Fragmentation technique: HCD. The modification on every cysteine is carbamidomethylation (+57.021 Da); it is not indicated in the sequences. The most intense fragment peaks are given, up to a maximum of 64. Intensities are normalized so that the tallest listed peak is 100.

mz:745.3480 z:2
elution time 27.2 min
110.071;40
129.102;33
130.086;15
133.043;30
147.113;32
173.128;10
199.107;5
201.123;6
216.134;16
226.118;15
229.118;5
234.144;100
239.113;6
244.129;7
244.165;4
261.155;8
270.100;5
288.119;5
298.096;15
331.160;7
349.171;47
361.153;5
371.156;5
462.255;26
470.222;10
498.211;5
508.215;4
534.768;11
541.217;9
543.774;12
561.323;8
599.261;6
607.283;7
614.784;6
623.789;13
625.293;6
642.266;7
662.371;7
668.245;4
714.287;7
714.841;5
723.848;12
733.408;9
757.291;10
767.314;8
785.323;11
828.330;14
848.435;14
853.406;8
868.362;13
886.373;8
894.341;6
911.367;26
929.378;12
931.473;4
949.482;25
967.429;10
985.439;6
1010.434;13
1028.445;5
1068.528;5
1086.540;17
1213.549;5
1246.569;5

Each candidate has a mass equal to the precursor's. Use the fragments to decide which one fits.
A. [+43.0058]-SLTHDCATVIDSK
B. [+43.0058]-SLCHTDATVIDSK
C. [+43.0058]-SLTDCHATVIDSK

B, which is [+43.0058]-SLCHTDATVIDSK.

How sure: confident, 99%
Identified fragments:
- immonium H, 110.071
- y1-H2O, 129.102
- y1-NH3, 130.086
- immonium C(cam), 133.043
- y1, 147.113
- internal TV-CO, 173.128
- internal TV, 201.123
- a2, 216.134
- b2-H2O, 226.118
- internal ID, 229.118
- y2, 234.144
- internal HT, 239.113
- b2, 244.129
- internal CH-CO, 270.100
- internal TDA, 288.119
- internal CH, 298.096
- y3-H2O, 331.160
- y3, 349.171
- y4, 462.255
- y10-H2O²⁺, 534.768
- b4, 541.217
- y10²⁺, 543.774
- y5, 561.323
- y11-H2O²⁺, 614.784
- y11²⁺, 623.789
- b5, 642.266
- y6, 662.371
- y7, 733.408
- b6, 757.291
- b7, 828.330
- y8, 848.435
- b8-H2O, 911.367
- b8, 929.378
- y9-H2O, 931.473
- y9, 949.482
- b9-H2O, 1010.434
- b9, 1028.445
- y10-H2O, 1068.528
- y10, 1086.540
- y11, 1246.569